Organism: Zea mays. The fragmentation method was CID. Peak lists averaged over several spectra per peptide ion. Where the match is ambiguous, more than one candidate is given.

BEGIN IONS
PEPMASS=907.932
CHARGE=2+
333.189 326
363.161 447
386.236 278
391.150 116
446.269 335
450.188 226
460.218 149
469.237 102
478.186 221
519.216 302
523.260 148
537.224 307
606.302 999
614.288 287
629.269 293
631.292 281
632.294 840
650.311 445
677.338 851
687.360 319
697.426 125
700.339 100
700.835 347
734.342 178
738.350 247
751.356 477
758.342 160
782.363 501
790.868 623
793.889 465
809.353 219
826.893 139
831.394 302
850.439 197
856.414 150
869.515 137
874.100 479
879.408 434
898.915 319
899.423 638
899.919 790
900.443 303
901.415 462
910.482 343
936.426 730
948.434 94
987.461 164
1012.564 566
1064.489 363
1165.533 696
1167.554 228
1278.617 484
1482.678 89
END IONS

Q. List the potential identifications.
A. {"YAQSSITQC(+57.02)VAC(+57.02)LWK": 0.99}

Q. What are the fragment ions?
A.
333.189,y2
363.161,b3
446.269,y3
450.188,b4
519.216,b5-H2O
537.224,b5
606.302,y4
631.292,y10-NH3^2+
632.294,b6-H2O
650.311,b6
677.338,y5
734.342,b7-NH3
751.356,b7
782.363,y13-NH3^2+
790.868,y13^2+
879.408,b8
898.915,prec-H2O^2+
899.423,prec-NH3^2+
899.919,prec-NH3^2+ isotope
936.426,y7
1064.489,y8
1165.533,y9
1278.617,y10
1482.678,b13